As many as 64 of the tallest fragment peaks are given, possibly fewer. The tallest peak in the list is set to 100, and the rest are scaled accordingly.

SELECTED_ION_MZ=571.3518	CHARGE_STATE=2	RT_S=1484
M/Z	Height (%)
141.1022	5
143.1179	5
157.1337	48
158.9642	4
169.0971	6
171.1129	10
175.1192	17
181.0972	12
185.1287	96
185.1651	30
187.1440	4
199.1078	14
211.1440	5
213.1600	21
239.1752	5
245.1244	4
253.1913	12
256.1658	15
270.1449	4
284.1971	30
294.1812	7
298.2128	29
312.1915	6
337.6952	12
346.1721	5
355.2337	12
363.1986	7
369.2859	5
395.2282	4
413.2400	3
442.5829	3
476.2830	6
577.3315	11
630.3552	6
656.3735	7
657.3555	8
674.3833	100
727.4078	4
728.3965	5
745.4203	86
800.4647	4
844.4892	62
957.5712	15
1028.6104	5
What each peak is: y_1 +R (175.12), y_3 +TS (363.20), y_4 +L (476.28), y_5 +T (577.33), y_6 +P (674.38), y_6++ (337.70), y_7 +A (745.42), y_8 +V (844.49), y_9 +I (957.57), y_10 +A (1028.61), b_2 +LA (185.13), b_3 +I (298.21), y_2-NH3 (245.12), y_3-NH3 (346.17), y_6-H2O (656.37), y_6-NH3 (657.36), y_7-H2O (727.41), y_7-NH3 (728.40), a_2 (157.13), int AP-CO (141.10), int VA-CO (143.12), int AP (169.10), int VA (171.11), int PT-H2O (181.10), int IV-CO (185.17), int PT (199.11), int IV (213.16), int APT (270.14), int AIV (284.20), int PTL-H2O (294.18), int PTL (312.19), int AIVA (355.23), int PTLT (413.24)
Peptide: LAIVAPTLTSR
P(correct): 0.99
Mods: none
Formula: C51H92N14O15
Calculated mass: 1140.6867 Da
Mass error: +2.1 ppm
Share of listed intensity explained: 91%
Bond coverage: 9 of 10
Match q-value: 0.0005
Observed mass: 1140.689 Da

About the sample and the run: enzyme=trypsin. Tandem mass spectra were obtained on Q Exactive.